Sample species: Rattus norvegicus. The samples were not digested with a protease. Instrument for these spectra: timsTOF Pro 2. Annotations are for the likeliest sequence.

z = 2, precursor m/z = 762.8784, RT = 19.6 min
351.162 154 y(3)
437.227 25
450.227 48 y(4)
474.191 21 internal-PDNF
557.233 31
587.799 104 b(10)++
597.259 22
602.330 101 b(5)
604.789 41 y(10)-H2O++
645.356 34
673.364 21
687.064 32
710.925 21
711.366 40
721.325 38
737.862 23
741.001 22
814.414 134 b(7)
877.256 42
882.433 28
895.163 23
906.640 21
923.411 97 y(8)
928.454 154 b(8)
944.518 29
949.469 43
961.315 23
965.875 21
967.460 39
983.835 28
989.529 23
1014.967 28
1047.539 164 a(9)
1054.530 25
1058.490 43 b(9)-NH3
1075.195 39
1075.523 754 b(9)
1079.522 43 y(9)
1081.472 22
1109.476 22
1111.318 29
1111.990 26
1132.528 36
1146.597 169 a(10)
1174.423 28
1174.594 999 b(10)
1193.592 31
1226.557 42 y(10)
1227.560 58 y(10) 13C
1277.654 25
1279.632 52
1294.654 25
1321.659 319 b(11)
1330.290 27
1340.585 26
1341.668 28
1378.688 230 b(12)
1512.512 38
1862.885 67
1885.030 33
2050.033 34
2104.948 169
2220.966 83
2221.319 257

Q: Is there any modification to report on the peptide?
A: Nope.

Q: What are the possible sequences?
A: GQIFRPDNFVFGQ
Assignment confidence: confident, 99%

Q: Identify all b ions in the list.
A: b5, b7, b8, b9, b10, b11 and b12.

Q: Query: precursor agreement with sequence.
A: Calc. m/z 762.8833, error -6.5 ppm.

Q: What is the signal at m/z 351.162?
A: That's y(3) at m/z 351.162, in other words the last 3 residues (FGQ), charge 1+.